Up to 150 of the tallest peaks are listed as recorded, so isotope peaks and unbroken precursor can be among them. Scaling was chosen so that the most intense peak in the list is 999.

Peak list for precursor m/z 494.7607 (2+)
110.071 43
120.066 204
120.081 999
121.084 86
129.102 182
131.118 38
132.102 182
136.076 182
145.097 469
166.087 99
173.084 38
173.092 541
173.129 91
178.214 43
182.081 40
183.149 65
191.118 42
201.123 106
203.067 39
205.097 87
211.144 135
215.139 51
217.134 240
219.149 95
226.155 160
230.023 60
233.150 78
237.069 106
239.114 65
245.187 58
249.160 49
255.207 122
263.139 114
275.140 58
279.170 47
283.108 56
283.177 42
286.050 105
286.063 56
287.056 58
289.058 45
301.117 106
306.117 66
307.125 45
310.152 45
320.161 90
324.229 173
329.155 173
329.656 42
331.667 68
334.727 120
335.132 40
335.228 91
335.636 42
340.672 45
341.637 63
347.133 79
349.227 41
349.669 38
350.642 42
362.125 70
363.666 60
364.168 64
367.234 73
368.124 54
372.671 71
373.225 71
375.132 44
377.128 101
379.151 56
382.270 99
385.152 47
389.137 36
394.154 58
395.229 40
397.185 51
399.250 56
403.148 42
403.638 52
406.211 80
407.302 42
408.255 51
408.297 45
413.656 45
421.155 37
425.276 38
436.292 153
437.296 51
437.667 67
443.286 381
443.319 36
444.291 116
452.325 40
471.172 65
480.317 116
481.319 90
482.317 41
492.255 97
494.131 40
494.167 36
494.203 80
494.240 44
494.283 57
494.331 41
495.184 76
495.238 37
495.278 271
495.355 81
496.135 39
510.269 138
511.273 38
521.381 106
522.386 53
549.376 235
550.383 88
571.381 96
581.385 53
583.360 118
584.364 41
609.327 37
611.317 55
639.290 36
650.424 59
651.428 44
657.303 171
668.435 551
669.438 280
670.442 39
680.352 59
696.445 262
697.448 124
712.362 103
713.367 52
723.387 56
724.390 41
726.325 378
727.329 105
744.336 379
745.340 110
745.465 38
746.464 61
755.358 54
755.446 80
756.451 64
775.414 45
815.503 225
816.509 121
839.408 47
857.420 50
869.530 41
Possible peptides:
- THASIM[+15.9949]SLL - confident
Modifications: oxidation on M6 | Calculated mass: 987.5059 Da | Explained intensity: 16% | Cleavages seen: 7 of 8 | From protein: Adenosine receptor A3 (ADORA3, P0DMS8) | Measured neutral mass: 987.507 Da | Order taken from the database: T1-H2
Fragment annotation: 132.10 [y1] | 245.19 [y2] | 239.11 [b2] | 310.15 [b3] | 397.19 [b4] | 510.27 [b5] | 657.30 [b6] | 329.16 [b6++] | 744.34 [b7] | 372.67 [b7++] | 857.42 [b8] | 492.26 [b5-H2O] | 639.29 [b6-H2O] | 726.33 [b7-H2O] | 363.67 [b7-H2O++] | 839.41 [b8-H2O] | 110.07 [H immonium] | 329.66 [b6++ iso1] | 511.27 [b5 iso1] | 727.33 [b7-H2O iso1] | 745.34 [b7 iso1]
Looks chimeric with: TAFPKPLLT [z=2] - 120.07 [y1] | 173.09 [b2] | 233.15 [y2] | 320.16 [b3] | 443.29 [y4] | 571.38 [y5] | 668.44 [y6] | 755.45 [b7] | 815.50 [y7]

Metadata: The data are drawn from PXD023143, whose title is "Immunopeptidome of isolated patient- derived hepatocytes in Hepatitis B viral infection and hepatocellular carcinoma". Organism(s): Homo sapiens. Experimental condition: extract: HLA-I bound peptides (immunoprecipitation). Proteolytic digestion was not part of the sample preparation. The instrument was Orbitrap Fusion Lumos, and the fragmentation method was HCD.